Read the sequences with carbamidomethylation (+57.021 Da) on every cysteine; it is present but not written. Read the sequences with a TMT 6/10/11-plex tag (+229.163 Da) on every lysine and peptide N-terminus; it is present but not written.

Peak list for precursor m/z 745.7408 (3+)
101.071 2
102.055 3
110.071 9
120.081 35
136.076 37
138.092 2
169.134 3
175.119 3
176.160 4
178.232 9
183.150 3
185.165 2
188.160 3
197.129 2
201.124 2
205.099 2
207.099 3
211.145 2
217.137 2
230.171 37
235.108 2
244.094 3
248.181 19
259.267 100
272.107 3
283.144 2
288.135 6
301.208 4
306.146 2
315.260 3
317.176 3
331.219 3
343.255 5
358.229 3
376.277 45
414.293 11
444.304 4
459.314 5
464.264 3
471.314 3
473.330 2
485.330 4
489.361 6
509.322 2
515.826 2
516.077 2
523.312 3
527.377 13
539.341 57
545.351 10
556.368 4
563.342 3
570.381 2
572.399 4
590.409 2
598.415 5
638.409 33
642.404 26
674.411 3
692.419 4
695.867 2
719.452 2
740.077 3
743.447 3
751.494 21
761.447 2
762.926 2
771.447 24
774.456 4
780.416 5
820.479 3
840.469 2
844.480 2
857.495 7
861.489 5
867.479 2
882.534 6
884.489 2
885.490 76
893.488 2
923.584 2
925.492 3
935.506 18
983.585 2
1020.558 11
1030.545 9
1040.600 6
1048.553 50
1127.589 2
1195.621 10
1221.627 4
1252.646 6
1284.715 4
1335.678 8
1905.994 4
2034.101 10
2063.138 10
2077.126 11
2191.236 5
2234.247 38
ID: ALLDENYFGTMLVYK (prob. 99%)
Mods: only the fixed ones
Theoretical neutral mass: 2234.2063 Da
Mass error: -2.5 ppm
Explained intensity: 57%
Bond coverage: 14 of 14
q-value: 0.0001
Protein: Phosphate acetyltransferase (pta, P39646)
Species: Bacillus subtilis
Peak annotations:
imm(E)	102.055
imm(F)	120.081
imm(Y)	136.076
internal FG	205.099
intact tag	230.171
internal EN	244.094
internal FGT-H2O	288.135
b1	301.208
internal FGT	306.146
y1	376.277
b2	414.293
b3	527.377
y2	539.341
y3	638.409
b4	642.404
a5	743.447
y4	751.494
b5	771.447
a6	857.495
b6-H2O	867.479
y5	882.534
b6	885.490
y6	983.585
a7	1020.558
b7-H2O	1030.545
y7	1040.600
b7	1048.553
b8	1195.621
b9	1252.646
b10-H2O	1335.678

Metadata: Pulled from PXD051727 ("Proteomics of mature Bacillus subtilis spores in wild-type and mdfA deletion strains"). Sample source (organism): Bacillus subtilis PY79. Recorded for this sample: strain: PY79; material: mature spores; extract: high pH reversed-phase peptide fraction; fraction: 6. Proteins were cut into peptides with trypsin. Instrument | Orbitrap Fusion.